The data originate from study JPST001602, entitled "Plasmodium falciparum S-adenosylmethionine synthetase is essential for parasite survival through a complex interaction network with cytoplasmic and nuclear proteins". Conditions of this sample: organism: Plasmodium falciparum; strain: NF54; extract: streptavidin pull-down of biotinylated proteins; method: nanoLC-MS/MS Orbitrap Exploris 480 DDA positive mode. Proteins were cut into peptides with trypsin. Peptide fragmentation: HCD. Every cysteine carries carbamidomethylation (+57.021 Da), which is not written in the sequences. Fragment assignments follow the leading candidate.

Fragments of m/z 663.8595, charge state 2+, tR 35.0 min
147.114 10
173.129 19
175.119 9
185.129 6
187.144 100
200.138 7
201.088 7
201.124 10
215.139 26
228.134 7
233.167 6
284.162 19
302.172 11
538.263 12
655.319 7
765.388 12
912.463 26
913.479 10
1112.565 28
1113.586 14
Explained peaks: [(147.114, "y1 +K"), (538.263, "y4 +NNY"), (765.388, "y6 +NI"), (912.463, "y7 +F"), (1112.565, "y9 +SI"), (215.139, "b2 +TI"), (302.172, "b3 +S"), (284.162, "b3-H2O"), (187.144, "a2"), (173.129, "int(IS-CO)"), (200.138, "int(NI-CO)"), (201.124, "int(IS)"), (228.134, "int(NI)")]
Peptide: TISIFNINNYK
Estimated probability: 99%
PTMs: none
Chemical formula: C61H95N15O18
Calculated monoisotopic mass: 1325.6980 Da
Precursor error: +4.9 ppm
Share of listed intensity explained: 83%
Backbone bonds with an ion: 6 of 10
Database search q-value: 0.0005
Precursor neutral mass: 1325.704 Da